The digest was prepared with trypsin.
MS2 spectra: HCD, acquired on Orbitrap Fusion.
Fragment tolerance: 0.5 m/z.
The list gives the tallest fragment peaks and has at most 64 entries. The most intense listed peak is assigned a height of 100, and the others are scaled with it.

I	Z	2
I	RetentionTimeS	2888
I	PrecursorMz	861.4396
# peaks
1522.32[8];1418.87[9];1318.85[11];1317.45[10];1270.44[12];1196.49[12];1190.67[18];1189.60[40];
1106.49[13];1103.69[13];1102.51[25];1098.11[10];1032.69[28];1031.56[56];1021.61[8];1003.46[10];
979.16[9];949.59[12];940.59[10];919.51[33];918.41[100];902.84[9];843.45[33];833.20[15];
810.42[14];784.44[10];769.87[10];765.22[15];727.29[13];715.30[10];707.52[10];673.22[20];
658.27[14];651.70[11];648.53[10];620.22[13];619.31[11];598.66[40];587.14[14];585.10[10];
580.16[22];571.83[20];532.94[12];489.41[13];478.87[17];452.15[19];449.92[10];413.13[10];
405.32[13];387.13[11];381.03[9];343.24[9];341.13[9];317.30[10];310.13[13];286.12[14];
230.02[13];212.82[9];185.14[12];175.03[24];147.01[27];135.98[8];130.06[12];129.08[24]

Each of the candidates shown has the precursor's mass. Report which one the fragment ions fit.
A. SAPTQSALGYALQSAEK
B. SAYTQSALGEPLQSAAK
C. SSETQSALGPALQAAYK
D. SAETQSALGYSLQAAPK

(C)
Matched b and y ions: 3 for A, 2 for B, 16 for C and 1 for D.

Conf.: 0.99
Fragment assignments: y2 +YK 310.13 | y3 +A 381.03 | y4 +A 452.15 | y5 +Q 580.16 | y9 918.41 | y10 +L 1031.56 | y11 +A 1102.51 | y12 +S 1189.60 | b2 +SS 175.03 | b6 620.22 | b13 1270.44 | y1-H2O 129.08 | b4-H2O 387.13 | b7-H2O 673.22 | y1 or a2 147.01 | imm Y 135.98 | y9 isotope 919.51 | y10 isotope 1032.69 | y11 isotope 1103.69 | y12 isotope 1190.67